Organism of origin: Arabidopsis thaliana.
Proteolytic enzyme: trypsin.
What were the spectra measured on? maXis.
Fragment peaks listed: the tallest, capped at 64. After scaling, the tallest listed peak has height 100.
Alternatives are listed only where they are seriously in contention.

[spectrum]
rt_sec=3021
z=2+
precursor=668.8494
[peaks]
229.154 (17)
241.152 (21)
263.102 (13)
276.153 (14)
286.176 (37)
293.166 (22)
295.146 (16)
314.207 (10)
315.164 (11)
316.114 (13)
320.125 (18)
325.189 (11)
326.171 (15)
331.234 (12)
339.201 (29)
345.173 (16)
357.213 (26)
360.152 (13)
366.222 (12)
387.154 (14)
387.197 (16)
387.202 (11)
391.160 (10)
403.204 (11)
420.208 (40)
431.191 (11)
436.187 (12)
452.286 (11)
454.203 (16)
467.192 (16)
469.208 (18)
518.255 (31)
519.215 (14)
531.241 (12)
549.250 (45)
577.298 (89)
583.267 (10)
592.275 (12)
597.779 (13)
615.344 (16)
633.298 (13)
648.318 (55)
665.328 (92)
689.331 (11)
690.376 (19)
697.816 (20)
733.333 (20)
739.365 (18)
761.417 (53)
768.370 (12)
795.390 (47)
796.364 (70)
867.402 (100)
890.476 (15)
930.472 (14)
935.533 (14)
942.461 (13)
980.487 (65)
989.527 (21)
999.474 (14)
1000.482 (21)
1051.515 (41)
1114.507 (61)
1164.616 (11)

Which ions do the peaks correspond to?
[(276.153, "y2+ +EK"), (518.255, "y5+ +GGQ"), (665.328, "y6+ +F"), (796.364, "y7+ +M"), (867.402, "y8+ +A"), (980.487, "y9+ +L"), (1051.515, "y10+ +A"), (1164.616, "y11+ +L"), (286.176, "b3+ +TAL"), (357.213, "b4+ +A"), (339.201, "b4-H2O+"), (452.286, "b5-H2O+"), (387.202, "internal ALAM")]

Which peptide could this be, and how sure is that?
TALALAMFGGQEK (99%)

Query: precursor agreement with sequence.
The expected m/z is 668.8501, making the error -1.1 ppm.

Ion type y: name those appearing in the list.
y2, y5, y6, y7, y8, y9, y10 and y11.

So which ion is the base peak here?
Identity of m/z 867.402: y8+ - the last 8 residues (AMFGGQEK), charge 1+.